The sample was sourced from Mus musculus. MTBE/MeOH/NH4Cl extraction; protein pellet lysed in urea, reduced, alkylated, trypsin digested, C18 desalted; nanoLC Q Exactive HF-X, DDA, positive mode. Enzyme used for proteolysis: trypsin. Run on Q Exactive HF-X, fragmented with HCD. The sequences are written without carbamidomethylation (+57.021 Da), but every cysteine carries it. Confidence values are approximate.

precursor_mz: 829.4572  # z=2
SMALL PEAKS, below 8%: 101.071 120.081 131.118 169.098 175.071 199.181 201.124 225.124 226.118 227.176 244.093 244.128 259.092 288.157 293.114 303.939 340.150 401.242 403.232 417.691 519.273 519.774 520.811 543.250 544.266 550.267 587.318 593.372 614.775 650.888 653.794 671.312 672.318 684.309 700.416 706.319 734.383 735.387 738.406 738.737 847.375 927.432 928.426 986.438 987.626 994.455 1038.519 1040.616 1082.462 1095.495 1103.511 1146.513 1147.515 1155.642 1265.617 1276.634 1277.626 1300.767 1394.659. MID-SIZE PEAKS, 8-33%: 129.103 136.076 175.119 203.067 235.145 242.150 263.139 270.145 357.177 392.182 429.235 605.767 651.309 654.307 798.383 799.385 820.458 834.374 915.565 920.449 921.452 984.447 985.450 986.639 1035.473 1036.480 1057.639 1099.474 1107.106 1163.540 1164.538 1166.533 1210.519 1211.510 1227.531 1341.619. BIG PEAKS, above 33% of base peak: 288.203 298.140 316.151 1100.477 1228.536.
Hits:
1. EEVDKAASGLLSIGLR 90%
Chemical formula: C71H124N20O25; Calculated mass: 1656.9046 Da; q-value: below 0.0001
Assigned peaks:
175.119: y1
259.092: b2
288.203: y2
340.150: b3-H2O
520.811: y11-NH3^2+
593.372: y12^2+
650.888: y13^2+
654.307: b6-H2O
672.318: b6
700.416: y14^2+
820.458: precursor-H2O^2+
915.565: y9
1040.616: y11-NH3
1057.639: y11
1300.767: y13
Likely co-fragmented peptide: DSLLQDGEFTM(+15.99)DLR [z=2] - b2 203.067, b3 316.151, y3 403.232, b4 429.235, y4 550.267, y6 798.383, y7 927.432, y8 984.447, y9 1099.474, y10 1227.531